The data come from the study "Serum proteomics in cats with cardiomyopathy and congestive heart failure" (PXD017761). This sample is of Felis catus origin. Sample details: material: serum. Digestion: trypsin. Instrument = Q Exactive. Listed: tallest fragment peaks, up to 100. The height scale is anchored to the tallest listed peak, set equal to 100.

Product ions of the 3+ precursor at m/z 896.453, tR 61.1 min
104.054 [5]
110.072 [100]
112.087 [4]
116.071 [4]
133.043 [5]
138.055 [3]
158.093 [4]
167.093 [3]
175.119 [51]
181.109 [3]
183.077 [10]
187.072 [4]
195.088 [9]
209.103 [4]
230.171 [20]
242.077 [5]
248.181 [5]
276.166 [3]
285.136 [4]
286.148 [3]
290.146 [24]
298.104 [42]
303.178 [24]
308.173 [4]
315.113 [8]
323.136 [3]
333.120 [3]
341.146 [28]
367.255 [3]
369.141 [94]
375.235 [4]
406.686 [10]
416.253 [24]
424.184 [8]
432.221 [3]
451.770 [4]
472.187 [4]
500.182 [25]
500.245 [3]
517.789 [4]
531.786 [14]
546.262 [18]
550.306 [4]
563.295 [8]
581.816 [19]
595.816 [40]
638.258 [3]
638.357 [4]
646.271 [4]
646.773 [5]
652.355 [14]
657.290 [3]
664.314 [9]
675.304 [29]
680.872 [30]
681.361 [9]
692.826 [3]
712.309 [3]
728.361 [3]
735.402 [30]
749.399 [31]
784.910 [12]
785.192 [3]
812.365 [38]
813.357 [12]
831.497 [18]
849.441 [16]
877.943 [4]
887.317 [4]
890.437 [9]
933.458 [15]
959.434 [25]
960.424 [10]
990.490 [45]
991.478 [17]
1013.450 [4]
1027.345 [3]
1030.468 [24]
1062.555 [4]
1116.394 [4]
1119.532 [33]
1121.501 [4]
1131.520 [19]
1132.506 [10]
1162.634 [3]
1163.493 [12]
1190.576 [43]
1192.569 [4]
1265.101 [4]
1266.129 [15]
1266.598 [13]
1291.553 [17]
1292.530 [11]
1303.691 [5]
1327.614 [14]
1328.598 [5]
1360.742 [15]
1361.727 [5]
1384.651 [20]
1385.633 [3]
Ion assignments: y1 at 175.12; y2 at 276.17; y3 at 375.24; y5 at 563.30; y8 at 933.46; y9 at 990.49; y10 at 1119.53; y11 at 1190.58; y12 at 1327.61; y12 2+ at 664.31; y13 at 1384.65; y13 2+ at 692.83; b3 at 831.50; b3 2+ at 416.25; b4 2+ at 451.77; b5 at 1062.56; b5 2+ at 531.79; b6 2+ at 595.82; b7 at 1303.69; b7 2+ at 652.36; b8 at 1360.74; b8 2+ at 680.87; b9 2+ at 749.40; b10 2+ at 784.91; b11 2+ at 849.44; b12 2+ at 877.94; y1-NH3 at 158.09; y5-NH3 at 546.26; precursor-H2O 3+ at 890.44; internal GH-CO at 167.09; internal HA-CO at 181.11; internal DA at 187.07; internal GH at 195.09; internal HA at 209.10; internal LGH at 308.17; internal GPC[Carbamidomethyl] at 315.11; M immonium at 104.05; H immonium at 110.07; R-NH3 immonium at 112.09; C(cam) immonium at 133.04; intact tag at 230.17
Call: [TMT6plex]-K[TMT6plex]EDAC[Carbamidomethyl]QLGHAEGPC[Carbamidomethyl]LGMVTR (99%)
Bonds covered: 14 of 19 | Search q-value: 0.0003 | Species: Felis catus | Stretches of unproven order: K1-D3, P13-L15, G16-M17